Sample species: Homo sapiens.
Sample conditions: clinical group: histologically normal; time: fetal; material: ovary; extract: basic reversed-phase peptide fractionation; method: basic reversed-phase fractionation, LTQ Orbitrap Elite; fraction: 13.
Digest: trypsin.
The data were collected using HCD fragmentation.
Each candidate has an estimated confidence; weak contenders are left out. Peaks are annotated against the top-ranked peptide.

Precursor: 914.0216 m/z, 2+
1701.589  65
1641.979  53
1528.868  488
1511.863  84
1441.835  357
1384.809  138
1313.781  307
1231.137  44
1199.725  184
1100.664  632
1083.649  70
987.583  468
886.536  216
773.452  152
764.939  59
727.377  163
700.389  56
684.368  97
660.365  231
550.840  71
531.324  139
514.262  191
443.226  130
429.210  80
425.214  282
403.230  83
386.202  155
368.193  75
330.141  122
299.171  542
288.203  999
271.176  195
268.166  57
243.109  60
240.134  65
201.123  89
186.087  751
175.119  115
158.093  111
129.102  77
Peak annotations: 158.093 = a2 | 175.119 = y1 | 186.087 = b2 | 201.123 = int. LS | 243.109 = int. GAN | 271.176 = a3 | 288.203 = y2 | 299.171 = b3 | 330.141 = int. SGAN | 368.193 = b4-18 | 386.202 = b4 | 403.230 = y3 | 425.214 = b5-18 | 443.226 = b5 | 514.262 = b6 | 531.324 = y4 | 550.840 = y9^2+ | 660.365 = y5 | 727.377 = b8 | 764.939 = y14^2+ | 773.452 = y6 | 886.536 = y7 | 987.583 = y8 | 1083.649 = y9-17 | 1100.664 = y9 | 1199.725 = y10 | 1313.781 = y11 | 1384.809 = y12 | 1441.835 = y13 | 1528.868 = y14
Ranked matches:
1. [Carbamyl]-AALSGANVLTLIEKDIR 99%
Mods: carbamylation on the N-terminus
Elemental formula: C79H139N23O26
Calculated mass: 1826.0262 Da
Intensity explained: 92%
Cleavages seen: 15 of 16
Observed mass: 1826.029 Da